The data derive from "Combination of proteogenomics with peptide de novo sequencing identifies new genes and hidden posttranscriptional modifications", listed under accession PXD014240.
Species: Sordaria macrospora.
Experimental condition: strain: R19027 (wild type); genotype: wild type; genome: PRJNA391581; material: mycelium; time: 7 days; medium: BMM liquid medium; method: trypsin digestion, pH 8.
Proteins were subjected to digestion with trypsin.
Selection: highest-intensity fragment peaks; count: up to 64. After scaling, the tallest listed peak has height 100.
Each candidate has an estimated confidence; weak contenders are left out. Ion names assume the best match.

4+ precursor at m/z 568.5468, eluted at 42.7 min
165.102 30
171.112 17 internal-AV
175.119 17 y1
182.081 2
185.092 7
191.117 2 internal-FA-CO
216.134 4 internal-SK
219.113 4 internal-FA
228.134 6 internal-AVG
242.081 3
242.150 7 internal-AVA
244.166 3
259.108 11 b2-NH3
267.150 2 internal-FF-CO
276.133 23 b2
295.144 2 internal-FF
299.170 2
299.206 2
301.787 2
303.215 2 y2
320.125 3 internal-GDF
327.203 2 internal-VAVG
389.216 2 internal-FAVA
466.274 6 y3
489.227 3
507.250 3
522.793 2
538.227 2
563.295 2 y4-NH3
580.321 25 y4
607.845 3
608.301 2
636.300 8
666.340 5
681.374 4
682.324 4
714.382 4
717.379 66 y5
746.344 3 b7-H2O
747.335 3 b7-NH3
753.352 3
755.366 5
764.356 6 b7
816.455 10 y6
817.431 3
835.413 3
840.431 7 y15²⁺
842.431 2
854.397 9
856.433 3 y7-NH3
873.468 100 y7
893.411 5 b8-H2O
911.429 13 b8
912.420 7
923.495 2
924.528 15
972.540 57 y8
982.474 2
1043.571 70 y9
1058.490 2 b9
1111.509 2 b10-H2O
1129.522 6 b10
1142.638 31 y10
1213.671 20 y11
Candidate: FQTSKGDFFAVAVGVHNYKR [99%]
Mods: none
Formula: C105H155N29O28
Precursor error: -0.7 ppm
Share of listed intensity explained: 79%
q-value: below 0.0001
Protein: Fruit body lectin homologue (tap1, Q50IV4)
Residues: 56-75
Species: Sordaria macrospora